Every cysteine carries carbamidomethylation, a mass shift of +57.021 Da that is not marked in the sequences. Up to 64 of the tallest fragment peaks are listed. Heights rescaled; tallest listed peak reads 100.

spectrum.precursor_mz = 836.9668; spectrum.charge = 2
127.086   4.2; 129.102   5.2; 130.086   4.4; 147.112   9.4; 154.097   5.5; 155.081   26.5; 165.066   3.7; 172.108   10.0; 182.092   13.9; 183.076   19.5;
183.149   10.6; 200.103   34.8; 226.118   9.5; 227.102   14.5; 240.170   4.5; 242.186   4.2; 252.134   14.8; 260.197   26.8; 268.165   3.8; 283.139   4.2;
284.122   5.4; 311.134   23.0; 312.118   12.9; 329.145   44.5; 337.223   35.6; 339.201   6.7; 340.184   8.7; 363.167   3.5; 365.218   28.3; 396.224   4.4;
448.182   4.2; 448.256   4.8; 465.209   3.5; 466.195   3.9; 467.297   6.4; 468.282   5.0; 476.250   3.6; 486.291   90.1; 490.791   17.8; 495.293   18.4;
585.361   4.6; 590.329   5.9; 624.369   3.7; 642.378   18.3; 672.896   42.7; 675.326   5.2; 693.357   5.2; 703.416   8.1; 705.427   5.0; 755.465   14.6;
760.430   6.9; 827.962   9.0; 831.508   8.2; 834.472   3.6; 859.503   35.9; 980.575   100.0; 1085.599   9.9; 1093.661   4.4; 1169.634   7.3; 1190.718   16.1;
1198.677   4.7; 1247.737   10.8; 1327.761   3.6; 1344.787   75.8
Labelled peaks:
int PG-CO	127.086
y1-H2O	129.102
y1-NH3	130.086
y1	147.112
int PG	155.081
a2	172.108
b2-H2O	182.092
b2-NH3	183.076
b2	200.103
int PQ	226.118
int EP	227.102
y2-H2O	242.186
int PGP	252.134
y2	260.197
int GPL	268.165
int EPG	284.122
b3-H2O	311.134
b3-NH3	312.118
b3	329.145
int LPQ	339.201
int PEL	340.184
int PGPL	365.218
int PQLG	396.224
b5-H2O	465.209
b5-NH3	466.195
y4-H2O	468.282
y4	486.291
y9 2+	490.791
int PQLGV	495.293
y5	585.361
int PGPLPQ	590.329
y12 2+	624.369
y6	642.378
y13 2+	672.896
b7	693.357
y7	755.465
precursor-H2O 2+	827.962
y9	980.575
y10	1093.661
b12-H2O	1169.634
y11	1190.718
y12	1247.737
y13-NH3	1327.761
y13	1344.787
Peptide call: QAEPGPLPQLGVPELK - 99%
PTMs: none; Chemical formula: C76H125N19O23; Calculated mass: 1671.9196 Da; Precursor mass error: -0.3 ppm; Matched intensity: 82%; Bonds covered: 12 of 15; From protein: spermidine synthase (CHLRE_12g558450v5, A8JGX0); Measured neutral mass: 1671.919 Da

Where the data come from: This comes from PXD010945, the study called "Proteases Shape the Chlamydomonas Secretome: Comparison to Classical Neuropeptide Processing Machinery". The sample was prepared from Chlamydomonas reinhardtii. Recorded for this sample: material: soluble secretome of mating gametes; extract: SDS-PAGE gel slice, tryptic digest. Protein digestion was performed with trypsin. Data acquired on Orbitrap Fusion.